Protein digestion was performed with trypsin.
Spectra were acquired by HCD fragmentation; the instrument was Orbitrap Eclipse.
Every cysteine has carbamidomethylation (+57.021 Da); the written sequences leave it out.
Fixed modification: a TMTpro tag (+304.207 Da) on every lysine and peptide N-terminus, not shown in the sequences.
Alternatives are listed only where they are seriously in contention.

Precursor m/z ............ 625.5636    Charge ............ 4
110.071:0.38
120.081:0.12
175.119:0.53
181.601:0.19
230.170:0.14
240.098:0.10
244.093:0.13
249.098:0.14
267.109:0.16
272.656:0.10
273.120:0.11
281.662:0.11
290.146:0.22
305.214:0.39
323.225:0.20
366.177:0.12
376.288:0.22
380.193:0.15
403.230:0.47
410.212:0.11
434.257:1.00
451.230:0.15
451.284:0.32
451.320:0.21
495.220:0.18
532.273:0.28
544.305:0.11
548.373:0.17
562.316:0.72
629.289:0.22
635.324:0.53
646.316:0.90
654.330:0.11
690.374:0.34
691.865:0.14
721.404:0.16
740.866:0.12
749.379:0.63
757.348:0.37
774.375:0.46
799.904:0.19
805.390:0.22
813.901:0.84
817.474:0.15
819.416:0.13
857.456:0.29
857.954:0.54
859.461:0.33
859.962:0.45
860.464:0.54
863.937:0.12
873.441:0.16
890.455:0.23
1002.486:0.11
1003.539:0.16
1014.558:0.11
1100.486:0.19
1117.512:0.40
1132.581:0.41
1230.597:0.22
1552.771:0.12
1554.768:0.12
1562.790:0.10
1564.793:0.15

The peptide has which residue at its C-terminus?
Residue: arginine (R).

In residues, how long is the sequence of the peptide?
18 amino acid residues.

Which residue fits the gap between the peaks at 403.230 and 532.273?
The residue matching the gap of 129.043 is glutamate (E), residue mass 129.043.

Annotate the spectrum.
110.071 → immonium H
175.119 → y1
244.093 → int. NE
249.098 → int. EH-H2O
267.109 → int. EH
273.120 → y2-NH3
290.146 → y2
305.214 → intact tag
366.177 → int. HID
380.193 → int. IEH
403.230 → y3
434.257 → b1
451.230 → int. AIEH
495.220 → int. EHID
532.273 → y4
544.305 → b2-H2O
562.316 → b2
629.289 → y5-NH3
635.324 → b8++
646.316 → y5
690.374 → b3
691.865 → b9++
740.866 → b10-NH3++
749.379 → b10++
757.348 → y6-NH3
774.375 → y6
805.390 → y13++
813.901 → b11++
819.416 → b4
873.441 → y7
890.455 → b5
1002.486 → y8
1003.539 → b6
1100.486 → y9-NH3
1117.512 → y9
1132.581 → b7
1230.597 → y10

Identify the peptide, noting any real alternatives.
* EQQEAIEHIDEVQNEIDR (almost certain)

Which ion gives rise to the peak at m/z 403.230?
At m/z 403.230: y3, corresponding to the last 3 residues (IDR), charge 1+.

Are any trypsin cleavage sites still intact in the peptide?
No, none.

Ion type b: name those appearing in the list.
b1, b2, b3, b4, b5, b6, b7, b8, b9, b10 and b11.

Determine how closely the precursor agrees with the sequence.
Calculated m/z 625.5625 implies an error of +1.7 ppm.